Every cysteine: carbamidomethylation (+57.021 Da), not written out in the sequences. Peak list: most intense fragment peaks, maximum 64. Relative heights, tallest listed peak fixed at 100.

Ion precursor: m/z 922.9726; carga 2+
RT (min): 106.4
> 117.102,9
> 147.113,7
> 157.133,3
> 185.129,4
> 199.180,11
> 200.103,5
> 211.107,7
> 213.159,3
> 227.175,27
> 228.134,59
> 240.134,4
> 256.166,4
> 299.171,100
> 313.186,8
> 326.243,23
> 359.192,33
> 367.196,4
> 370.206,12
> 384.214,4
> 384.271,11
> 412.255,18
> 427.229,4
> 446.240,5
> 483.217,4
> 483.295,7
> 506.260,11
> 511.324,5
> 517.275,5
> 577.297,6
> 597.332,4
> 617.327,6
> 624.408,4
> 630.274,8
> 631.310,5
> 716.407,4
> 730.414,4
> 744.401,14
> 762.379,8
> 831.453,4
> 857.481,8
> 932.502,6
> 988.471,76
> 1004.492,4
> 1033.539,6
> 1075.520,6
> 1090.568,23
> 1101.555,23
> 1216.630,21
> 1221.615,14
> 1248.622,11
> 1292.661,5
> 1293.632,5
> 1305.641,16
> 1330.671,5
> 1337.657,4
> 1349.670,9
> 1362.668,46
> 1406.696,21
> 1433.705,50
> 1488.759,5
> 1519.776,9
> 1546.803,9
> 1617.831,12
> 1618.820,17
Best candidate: VQAIAGGFLPEGGAAFPDK
Certainty: 0.90
PTMs: none
Monoisotopic mass: 1843.9468 Da
Share of listed intensity explained: 65%
Cleavages seen: 13 of 18
Precursor neutral mass: 1843.931 Da
Assigned peaks: 147.113 -> y1 | 157.133 -> internal AI-CO | 185.129 -> internal AI | 200.103 -> internal QA | 211.107 -> b2-NH3 | 228.134 -> b2 | 256.166 -> internal AIA | 299.171 -> b3 | 313.186 -> internal QAI | 359.192 -> y3 | 412.255 -> b4 | 483.217 -> internal PEGGAA | 483.295 -> b5 | 506.260 -> y4 | 577.297 -> y5 | 597.332 -> b7 | 631.310 -> y6-NH3 | 716.407 -> a8 | 744.401 -> b8 | 762.379 -> y8 | 857.481 -> b9 | 988.471 -> y10 | 1101.555 -> y11 | 1248.622 -> y12 | 1305.641 -> y13 | 1362.668 -> y14 | 1433.705 -> y15 | 1617.831 -> y17 | 1618.820 -> y17 isotope
Probably co-isolated: IIVLGGAMGTTTLNADAVK, 2+, precursor 923.01. Ions: 227.175 -> b2 | 326.243 -> b3 | 617.327 -> y6 | 624.408 -> b7 | 831.453 -> y8 | 932.502 -> y9 | 1090.568 -> y11 | 1221.615 -> y12 | 1349.670 -> y14 | 1406.696 -> y15 | 1519.776 -> y16

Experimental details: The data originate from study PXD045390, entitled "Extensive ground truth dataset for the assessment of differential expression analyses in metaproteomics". Digest: trypsin. Spectra from Orbitrap Exploris 480, fragmentation method HCD.